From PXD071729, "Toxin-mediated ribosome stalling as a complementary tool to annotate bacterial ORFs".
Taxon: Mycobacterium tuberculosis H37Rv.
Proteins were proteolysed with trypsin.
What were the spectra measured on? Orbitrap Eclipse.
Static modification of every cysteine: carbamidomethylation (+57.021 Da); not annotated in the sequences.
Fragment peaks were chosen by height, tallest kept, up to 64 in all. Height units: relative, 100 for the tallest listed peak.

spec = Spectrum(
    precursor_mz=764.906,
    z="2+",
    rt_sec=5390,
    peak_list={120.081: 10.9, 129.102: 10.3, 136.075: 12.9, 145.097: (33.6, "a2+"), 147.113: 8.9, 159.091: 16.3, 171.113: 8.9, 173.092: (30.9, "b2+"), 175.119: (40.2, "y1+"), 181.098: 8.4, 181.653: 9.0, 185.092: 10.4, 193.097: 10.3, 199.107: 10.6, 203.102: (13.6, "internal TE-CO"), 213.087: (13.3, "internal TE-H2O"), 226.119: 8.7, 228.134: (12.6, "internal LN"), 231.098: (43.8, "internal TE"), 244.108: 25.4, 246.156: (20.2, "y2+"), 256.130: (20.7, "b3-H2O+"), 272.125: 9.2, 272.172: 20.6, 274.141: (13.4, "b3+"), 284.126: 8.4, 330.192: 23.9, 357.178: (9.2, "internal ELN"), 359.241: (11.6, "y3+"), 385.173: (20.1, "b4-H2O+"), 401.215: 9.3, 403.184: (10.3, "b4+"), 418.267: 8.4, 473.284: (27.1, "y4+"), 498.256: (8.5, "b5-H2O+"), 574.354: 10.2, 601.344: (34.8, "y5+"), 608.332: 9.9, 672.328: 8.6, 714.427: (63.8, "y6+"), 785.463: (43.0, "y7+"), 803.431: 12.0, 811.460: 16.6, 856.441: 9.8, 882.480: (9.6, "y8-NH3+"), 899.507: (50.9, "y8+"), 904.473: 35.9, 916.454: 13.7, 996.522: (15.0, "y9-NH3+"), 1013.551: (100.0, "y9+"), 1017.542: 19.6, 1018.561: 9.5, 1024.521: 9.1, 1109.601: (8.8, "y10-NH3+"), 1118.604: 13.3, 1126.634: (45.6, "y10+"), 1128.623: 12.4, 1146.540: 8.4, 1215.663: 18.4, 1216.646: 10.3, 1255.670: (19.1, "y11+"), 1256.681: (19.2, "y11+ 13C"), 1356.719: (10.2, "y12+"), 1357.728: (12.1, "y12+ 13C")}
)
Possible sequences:
* TATELNNALQNLAR 0.99
Theoretical neutral mass: 1527.8005 Da
Intensity explained: 63%
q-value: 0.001
From protein: 6 kDa early secretory antigenic target (esxA, P9WNK7)
Protein positions: 61-74
Taxon: Mycobacterium tuberculosis